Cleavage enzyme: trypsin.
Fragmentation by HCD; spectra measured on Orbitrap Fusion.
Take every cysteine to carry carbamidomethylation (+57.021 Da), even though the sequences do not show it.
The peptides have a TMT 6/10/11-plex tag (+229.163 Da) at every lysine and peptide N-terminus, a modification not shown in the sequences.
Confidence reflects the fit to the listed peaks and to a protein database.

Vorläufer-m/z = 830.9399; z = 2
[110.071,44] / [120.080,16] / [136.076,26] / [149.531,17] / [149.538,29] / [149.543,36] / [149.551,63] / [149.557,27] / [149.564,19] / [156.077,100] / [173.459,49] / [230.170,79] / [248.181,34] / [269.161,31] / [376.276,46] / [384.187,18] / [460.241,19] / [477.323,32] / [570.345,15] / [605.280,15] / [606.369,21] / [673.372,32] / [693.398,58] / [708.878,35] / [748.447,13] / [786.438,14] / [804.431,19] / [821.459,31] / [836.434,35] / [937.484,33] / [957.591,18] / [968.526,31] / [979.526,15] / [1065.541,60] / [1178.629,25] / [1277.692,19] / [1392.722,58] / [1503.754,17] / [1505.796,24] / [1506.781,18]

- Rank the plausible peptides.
  TEVNYTQLVDLH (secure, 99%)

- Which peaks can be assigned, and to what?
  156.077 [y1+], 269.161 [y2+], 384.187 [y3+], 673.372 [b4+], 836.434 [b5+], 937.484 [b6+], 1065.541 [b7+], 1178.629 [b8+], 1277.692 [b9+], 1392.722 [b10+], 1505.796 [b11+], 110.071 [immonium H], 136.076 [immonium Y], 230.170 [intact tag]

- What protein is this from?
  Phospholipid hydroperoxide glutathione peroxidase GPX4 (GPX4, P36969), residues 76 to 87.

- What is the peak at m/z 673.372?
  m/z 673.372 is identified as b4+, representing the first 4 residues (TEVN), charge 1+.

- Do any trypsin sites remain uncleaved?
  Missed cleavages: none.